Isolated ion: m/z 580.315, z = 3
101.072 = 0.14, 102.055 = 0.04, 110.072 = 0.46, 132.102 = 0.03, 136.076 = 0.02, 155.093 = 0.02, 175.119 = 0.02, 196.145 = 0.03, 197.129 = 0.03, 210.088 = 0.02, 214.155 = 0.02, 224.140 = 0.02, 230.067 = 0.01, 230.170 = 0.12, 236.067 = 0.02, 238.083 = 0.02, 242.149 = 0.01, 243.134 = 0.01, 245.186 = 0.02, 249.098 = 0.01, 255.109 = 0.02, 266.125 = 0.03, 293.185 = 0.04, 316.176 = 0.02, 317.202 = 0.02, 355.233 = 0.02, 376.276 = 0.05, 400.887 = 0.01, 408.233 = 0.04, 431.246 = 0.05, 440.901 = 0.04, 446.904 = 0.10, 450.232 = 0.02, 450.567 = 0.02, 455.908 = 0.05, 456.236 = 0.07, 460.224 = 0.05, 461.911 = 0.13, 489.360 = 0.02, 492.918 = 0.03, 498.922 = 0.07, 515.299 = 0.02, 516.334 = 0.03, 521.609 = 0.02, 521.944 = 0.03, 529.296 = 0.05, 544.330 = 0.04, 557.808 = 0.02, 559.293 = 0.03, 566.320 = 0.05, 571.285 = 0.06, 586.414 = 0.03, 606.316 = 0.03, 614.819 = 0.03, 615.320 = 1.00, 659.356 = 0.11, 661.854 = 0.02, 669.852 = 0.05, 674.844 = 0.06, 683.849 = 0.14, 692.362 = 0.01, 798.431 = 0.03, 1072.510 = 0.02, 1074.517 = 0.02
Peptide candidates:
* (+229.16)-SNIDRLEGDHQLL, 99%
Elemental formula: C71[13C]4H124N21[15N]O25
Monoisotopic mass: 1737.9213 Da
Matched intensity: 65%
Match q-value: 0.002
What each peak is: y1 = 132.102, y2 = 245.186, b1 = 317.202, b2 = 431.246, b3 = 544.330, b4 = 659.356, b5^2+ = 408.233, b7^2+ = 529.296, b8^2+ = 557.808, b9^2+ = 615.320, b10^2+ = 683.849, y3-H2O = 355.233, b5-NH3 = 798.431, b9-H2O^2+ = 606.316, b10-H2O^2+ = 674.844, a3 = 516.334, internal QL-CO = 214.155, internal QL = 242.149, internal LE = 243.134, internal HQ = 266.125, imm(Q) = 101.072, imm(E) = 102.055, imm(H) = 110.072, intact tag = 230.170

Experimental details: In terms of species, the sample is from Mus musculus. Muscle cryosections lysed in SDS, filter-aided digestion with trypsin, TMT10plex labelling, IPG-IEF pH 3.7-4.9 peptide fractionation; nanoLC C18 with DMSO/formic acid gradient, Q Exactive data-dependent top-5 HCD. Sample conditions: strain: C57BL/6 background; material: tibialis anterior muscle; health: mixed: healthy and Duchenne muscular dystrophy models; multiplexed genotypes: wild type, mdx, mdx52 (3 mice each); fraction: IEF fraction 45. Proteolytic enzyme: trypsin. MS instrument: Q Exactive | fragmentation: HCD.